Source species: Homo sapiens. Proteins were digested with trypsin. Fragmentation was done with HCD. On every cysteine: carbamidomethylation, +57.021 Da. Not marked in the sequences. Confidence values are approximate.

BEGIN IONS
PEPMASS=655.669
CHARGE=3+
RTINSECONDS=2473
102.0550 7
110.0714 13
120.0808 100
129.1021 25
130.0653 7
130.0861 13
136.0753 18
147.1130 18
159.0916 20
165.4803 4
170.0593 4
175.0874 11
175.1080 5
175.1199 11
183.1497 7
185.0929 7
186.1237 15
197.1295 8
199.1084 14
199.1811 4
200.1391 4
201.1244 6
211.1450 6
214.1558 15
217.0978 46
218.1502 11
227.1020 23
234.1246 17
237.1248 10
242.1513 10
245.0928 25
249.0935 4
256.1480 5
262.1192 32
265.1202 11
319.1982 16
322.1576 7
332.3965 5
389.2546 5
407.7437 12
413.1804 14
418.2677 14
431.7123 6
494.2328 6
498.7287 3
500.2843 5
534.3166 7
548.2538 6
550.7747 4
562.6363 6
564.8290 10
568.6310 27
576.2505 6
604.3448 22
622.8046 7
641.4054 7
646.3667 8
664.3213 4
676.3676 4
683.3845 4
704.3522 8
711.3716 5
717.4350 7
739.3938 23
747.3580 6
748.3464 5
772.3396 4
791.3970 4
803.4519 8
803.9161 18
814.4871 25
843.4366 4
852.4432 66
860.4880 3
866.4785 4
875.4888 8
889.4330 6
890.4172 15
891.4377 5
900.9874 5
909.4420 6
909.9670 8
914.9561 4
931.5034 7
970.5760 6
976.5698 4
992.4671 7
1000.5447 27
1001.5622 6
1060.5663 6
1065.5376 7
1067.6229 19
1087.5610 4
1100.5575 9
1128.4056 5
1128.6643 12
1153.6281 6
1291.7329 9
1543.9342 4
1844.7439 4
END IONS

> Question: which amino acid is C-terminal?
Lysine, symbol K.

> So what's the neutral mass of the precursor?
That works out to 1963.985 Da: (m/z − 1.00728) × 3.

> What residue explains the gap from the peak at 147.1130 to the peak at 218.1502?
Gap 71.0372: alanine (A), residue mass 71.0371.

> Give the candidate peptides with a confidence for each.
FNPEWYKGEPIWVTAK
Probability correct: 99%
Other candidates: none

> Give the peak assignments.
102.06 [immonium E], 120.08 [immonium F], 129.10 [y1-H2O], 130.09 [y1-NH3], 136.08 [immonium Y], 147.11 [y1], 159.09 [immonium W], 183.15 [internal-PI-CO], 186.12 [internal-KG], 199.11 [internal-PE-CO], 200.14 [y2-H2O], 201.12 [y2-NH3], 211.15 [internal-PI], 218.15 [y2], 227.10 [internal-PE], 234.12 [a2], 245.09 [b2-NH3], 262.12 [b2], 319.20 [y3], 407.74 [y7^2+], 413.18 [internal-PEW], 418.27 [y4], 500.28 [internal-IWVT], 564.83 [y10^2+], 568.63 [y14^3+], 604.34 [y5], 646.37 [y11^2+], 717.44 [y6], 739.39 [y12^2+], 803.92 [y13^2+], 814.49 [y7], 843.44 [y14-H2O^2+], 852.44 [y14^2+], 1000.54 [y9]